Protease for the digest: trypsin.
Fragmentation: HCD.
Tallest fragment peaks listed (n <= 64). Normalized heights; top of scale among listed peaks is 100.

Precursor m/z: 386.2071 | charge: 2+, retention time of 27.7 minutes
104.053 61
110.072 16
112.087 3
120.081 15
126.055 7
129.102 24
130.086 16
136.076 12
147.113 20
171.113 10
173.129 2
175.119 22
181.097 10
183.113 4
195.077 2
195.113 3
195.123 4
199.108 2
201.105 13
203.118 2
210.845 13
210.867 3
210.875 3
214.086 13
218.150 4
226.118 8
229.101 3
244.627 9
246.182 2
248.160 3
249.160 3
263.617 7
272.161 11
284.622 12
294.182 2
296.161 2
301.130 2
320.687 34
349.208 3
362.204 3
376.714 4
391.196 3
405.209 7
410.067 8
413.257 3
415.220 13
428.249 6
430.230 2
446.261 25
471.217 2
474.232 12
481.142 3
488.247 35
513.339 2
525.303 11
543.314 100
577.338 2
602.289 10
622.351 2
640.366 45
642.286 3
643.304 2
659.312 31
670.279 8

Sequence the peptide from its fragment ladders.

A precursor at m/z 386.2071 with charge 2+ means a neutral mass of 770.400 Da.

Reading the y ions from the C-terminus, with water plus a proton (19.018) as the start:
y1 147.113: +128.095 = K
y2 248.160: +101.047 = T
y3 349.208: +101.048 = T
y4 446.261: +97.053 = P
y5 543.314: +97.053 = P
y6 640.366: +97.052 = P
Delta mass, final y ion to intact peptide (MH+): 131.04 = M

Match: MPPPTTK, calculated mass 770.400 Da.

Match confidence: confident, 99%
Labelled peaks: y5 at 543.314, imm(M) at 104.053, y6 at 640.366, y6²⁺ at 320.687, y4 at 446.261, y1-H2O at 129.102, y1 at 147.113, y1-NH3 at 130.086, a2 at 201.105, y5-H2O at 525.303, y5²⁺ at 272.161, PT-H2O internal at 181.097, PT-CO internal at 171.113, y4-H2O at 428.249, y2 at 248.160, b2 at 229.101, PP internal at 195.113, y3 at 349.208, y6-H2O at 622.351, PPT internal at 296.161, PT internal at 199.108